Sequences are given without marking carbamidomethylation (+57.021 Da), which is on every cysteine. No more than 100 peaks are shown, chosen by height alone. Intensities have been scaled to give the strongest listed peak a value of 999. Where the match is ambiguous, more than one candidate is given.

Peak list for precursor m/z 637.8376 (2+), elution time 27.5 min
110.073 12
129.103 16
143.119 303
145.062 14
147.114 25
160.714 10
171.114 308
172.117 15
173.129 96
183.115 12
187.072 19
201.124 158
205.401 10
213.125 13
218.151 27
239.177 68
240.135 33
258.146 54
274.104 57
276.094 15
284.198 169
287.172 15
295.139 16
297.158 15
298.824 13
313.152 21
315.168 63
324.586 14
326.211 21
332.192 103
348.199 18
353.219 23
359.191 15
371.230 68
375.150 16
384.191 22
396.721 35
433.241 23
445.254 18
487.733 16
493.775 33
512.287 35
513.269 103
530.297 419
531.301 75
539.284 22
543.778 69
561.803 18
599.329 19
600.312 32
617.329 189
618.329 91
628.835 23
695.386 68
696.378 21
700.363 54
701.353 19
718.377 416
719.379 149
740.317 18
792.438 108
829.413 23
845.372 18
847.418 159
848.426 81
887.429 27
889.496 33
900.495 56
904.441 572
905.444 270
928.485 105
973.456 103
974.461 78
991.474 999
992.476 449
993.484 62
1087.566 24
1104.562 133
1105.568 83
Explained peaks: 129.103 y1-H2O, 143.119 a2, 145.062 int(SG), 147.114 y1, 171.114 b2, 172.117 b2 iso1, 187.072 int(GQ(+0.98)), 201.124 y2-NH3, 218.151 y2, 240.135 int(LSG-H2O), 258.146 int(LSG), 274.104 int(SGQ(+0.98)), 284.198 b3, 295.139 int(PTN-H2O), 313.152 int(PTN), 315.168 y3-NH3, 332.192 y3, 353.219 b4-H2O, 371.230 b4, 375.150 int(SGQ(+0.98)T), 384.191 int(PTNA), 433.241 y4, 512.287 y5-H2O, 513.269 y5-NH3, 530.297 y5, 531.301 y5 iso1, 539.284 b6-H2O, 543.778 y11-H2O++, 617.329 y6, 618.329 y6 iso1, 628.835 p-H2O++, 700.363 y7-H2O, 701.353 y7-NH3, 718.377 y7, 719.379 y7 iso1, 829.413 y8-H2O, 847.418 y8, 848.426 y8 iso1, 904.441 y9, 905.444 y9 iso1, 973.456 y10-H2O, 974.461 y10-H2O iso1, 991.474 y10, 992.476 y10 iso1, 993.484 y10 iso2, 1104.562 y11, 1105.568 y11 iso1
Candidates, best first:
- GLLSGQ(+0.98)TSPTNAK: very high
PTMs: deamidation on Q6
Formula: C53H91N15O21
Error: +7.3 ppm
Explained intensity: 86%
Bonds covered: 11 of 12
Protein match: BLOC-1-related complex subunit 5 (BORCS5, Q969J3)
Position in protein: 68-80
Species: Homo sapiens

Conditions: Species of origin: Homo sapiens. Enzyme used for proteolysis: trypsin. The method of fragmentation was HCD.